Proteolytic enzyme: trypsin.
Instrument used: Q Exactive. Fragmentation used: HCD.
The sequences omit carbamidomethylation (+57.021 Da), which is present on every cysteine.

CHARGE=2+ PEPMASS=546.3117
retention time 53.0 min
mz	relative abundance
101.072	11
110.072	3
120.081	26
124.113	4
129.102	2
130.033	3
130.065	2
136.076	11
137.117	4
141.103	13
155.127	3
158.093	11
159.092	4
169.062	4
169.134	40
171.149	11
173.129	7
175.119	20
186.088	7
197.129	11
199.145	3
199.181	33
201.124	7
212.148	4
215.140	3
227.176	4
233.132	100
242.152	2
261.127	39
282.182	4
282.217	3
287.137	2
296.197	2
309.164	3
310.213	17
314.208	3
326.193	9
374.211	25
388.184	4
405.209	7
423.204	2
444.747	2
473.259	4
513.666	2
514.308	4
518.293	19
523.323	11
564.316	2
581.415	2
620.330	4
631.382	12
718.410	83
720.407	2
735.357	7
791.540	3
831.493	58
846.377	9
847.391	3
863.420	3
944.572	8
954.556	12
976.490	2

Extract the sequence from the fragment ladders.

The precursor m/z of 546.3117 at charge 2+ translates to a neutral mass of 1090.609 Da.

The y series is read from the C-terminus and starts from water plus a proton (19.018):
y1 175.119: +156.101 = R
y3 405.209: +230.090 = possibly E + T, or M + V
y4 518.293: +113.084 = L/I
y5 631.382: +113.089 = L/I
y6 718.410: +87.028 = S
y7 831.493: +113.083 = L/I
y8 944.572: +113.079 = L/I
From the final y ion to the full peptide (MH+): 147.04 = M(+15.99)

b series (read from the N-terminus; start 1.007, a proton):
b2 261.127: +260.120 = possibly L/I + M(+15.99), or P + Y
b3 374.211: +113.084 = L/I

These singly charged ions give only part of the sequence: M(+15.99)LLSLL<230.090>R. I and L are not distinguished.

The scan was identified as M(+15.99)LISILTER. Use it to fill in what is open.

230.090 Da is TE, whose residues add up to 230.090.
Whole peptide: calculated 1090.606 Da, measured 1090.609.

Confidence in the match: 0.99
Assigned peaks: [(175.119, "y1+"), (405.209, "y3+"), (518.293, "y4+"), (631.382, "y5+"), (718.410, "y6+"), (831.493, "y7+"), (944.572, "y8+"), (261.127, "b2+"), (374.211, "b3+"), (158.093, "y1-NH3+"), (287.137, "y2-NH3+"), (388.184, "y3-NH3+"), (197.129, "b2-CH4SO+"), (310.213, "b3-CH4SO+"), (233.132, "a2+"), (514.308, "precursor-CH4SO++"), (173.129, "int. IS-CO"), (199.181, "int. LI-CO"), (201.124, "int. IS"), (215.140, "int. LT"), (227.176, "int. LI"), (296.197, "int. LIS-H2O"), (314.208, "int. LIS")]